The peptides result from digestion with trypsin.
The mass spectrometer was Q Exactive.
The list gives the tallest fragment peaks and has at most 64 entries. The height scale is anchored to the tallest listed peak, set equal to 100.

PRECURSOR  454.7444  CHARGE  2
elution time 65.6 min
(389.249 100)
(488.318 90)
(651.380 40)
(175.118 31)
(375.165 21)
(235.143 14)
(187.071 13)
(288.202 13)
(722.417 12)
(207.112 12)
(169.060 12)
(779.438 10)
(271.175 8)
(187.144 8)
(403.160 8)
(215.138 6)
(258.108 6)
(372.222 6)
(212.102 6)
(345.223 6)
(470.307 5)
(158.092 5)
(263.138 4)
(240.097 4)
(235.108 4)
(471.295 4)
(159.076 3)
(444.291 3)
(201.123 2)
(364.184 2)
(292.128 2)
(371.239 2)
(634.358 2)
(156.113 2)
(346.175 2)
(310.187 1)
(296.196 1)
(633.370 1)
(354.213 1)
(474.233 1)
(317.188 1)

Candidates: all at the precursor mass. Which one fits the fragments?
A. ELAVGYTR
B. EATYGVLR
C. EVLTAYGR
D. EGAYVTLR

(D)

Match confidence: very high, 99%
Annotated peaks: 158.092 -> y1-NH3 | 159.076 -> a2 | 169.060 -> b2-H2O | 175.118 -> y1 | 187.071 -> b2 | 187.144 -> internal-TL-CO | 201.123 -> internal-VT | 207.112 -> internal-AY-CO | 215.138 -> internal-TL | 235.108 -> internal-AY | 235.143 -> internal-YV-CO | 240.097 -> b3-H2O | 258.108 -> b3 | 263.138 -> internal-YV | 271.175 -> y2-NH3 | 288.202 -> y2 | 292.128 -> internal-GAY | 317.188 -> y5-H2O++ | 346.175 -> internal-YVT-H2O | 364.184 -> internal-YVT | 371.239 -> y3-H2O | 372.222 -> y3-NH3 | 389.249 -> y3 | 403.160 -> b4-H2O | 470.307 -> y4-H2O | 471.295 -> y4-NH3 | 488.318 -> y4 | 633.370 -> y5-H2O | 634.358 -> y5-NH3 | 651.380 -> y5 | 722.417 -> y6 | 779.438 -> y7